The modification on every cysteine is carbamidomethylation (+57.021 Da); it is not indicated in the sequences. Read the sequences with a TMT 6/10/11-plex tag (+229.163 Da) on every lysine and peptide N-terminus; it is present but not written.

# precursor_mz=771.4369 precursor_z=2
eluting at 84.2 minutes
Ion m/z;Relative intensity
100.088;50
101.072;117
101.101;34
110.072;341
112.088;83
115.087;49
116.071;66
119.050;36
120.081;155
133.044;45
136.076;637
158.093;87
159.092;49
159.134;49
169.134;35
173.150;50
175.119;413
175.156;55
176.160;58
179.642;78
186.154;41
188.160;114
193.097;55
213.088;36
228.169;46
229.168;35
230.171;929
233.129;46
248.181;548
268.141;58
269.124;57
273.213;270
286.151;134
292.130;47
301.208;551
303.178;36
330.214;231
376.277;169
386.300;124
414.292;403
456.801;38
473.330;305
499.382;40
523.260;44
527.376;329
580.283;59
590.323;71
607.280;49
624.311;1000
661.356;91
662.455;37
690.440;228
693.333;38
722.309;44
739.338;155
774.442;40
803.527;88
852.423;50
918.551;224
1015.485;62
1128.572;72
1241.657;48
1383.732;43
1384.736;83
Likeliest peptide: AILYLN[Deamidated]TGYQR
Probability: 99%
Mods: deamidation on N6; Molecular formula: C68[13C]4H113N16[15N]O20; Theoretical neutral mass: 1540.8452 Da; Share of listed intensity explained: 65%; Protein match: Alpha-2-macroglobulin (A2M, Q7SIH1); Residues: 1041-1051; Taxon: Bos taurus; Measured neutral mass: 1540.859 Da; Residues the ladder does not order: G8-Y9
Ions assigned: 624.311 [y5] | 230.171 [tag ion] | 136.076 [immonium Y] | 301.208 [b1] | 175.119 [y1] | 414.292 [b2] | 527.376 [b3] | 273.213 [a1] | 690.440 [b4] | 918.551 [b6] | 739.338 [y6] | 286.151 [y2-NH3] | 386.300 [a2] | 101.072 [immonium Q] | 803.527 [b5] | 158.093 [y1-NH3] | 112.088 [immonium R-NH3] | 1128.572 [y9] | 1015.485 [y8] | 852.423 [y7] | 607.280 [y5-NH3] | 1241.657 [y10] | 292.130 [YQ internal] | 722.309 [y6-NH3] | 523.260 [y4] | 499.382 [a3] | 303.178 [y2]

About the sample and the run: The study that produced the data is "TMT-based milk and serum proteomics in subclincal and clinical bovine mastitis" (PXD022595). The biological source of the sample is Bos taurus. Recorded for this sample: material: serum. The digestion used trypsin. The measurements were made on Q Exactive.